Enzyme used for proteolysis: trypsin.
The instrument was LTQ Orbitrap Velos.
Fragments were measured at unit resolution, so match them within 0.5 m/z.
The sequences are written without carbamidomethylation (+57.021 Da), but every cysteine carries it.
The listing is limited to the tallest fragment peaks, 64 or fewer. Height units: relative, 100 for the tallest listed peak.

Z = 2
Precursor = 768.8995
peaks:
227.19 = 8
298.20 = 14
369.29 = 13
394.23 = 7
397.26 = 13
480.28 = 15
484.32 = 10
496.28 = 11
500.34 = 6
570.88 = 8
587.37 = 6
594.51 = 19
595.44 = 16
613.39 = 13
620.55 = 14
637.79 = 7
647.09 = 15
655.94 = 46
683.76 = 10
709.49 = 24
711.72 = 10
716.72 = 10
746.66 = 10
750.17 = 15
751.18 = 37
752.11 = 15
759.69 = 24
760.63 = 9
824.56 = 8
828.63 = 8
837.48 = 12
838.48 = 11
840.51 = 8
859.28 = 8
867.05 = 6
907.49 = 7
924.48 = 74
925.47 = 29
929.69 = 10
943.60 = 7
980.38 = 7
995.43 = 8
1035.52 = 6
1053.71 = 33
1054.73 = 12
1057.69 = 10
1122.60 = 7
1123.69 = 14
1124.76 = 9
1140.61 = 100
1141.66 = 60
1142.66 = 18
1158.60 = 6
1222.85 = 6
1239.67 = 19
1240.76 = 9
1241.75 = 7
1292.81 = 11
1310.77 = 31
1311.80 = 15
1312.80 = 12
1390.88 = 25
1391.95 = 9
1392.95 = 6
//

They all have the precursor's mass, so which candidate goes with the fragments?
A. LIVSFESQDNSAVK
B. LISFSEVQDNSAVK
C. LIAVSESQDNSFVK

C

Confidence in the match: 99%
Interpreted peaks:
y4: 480.28
y5: 594.51
y6: 709.49
y7: 837.48
y8: 924.48
y9: 1053.71
y10: 1140.61
y10++: 570.88
y11: 1239.67
y11++: 620.55
y12: 1310.77
y12++: 655.94
b2: 227.19
b3: 298.20
b4: 397.26
b5: 484.32
b6: 613.39
b8: 828.63
b9: 943.60
b10: 1057.69
b13: 1390.88
y8-NH3: 907.49
y9-H2O: 1035.52
y10-H2O: 1122.60
a4: 369.29
y9 iso1: 1054.73
y10 iso1: 1141.66
y11 iso1: 1240.76
y12 iso1: 1311.80
b13 iso1: 1391.95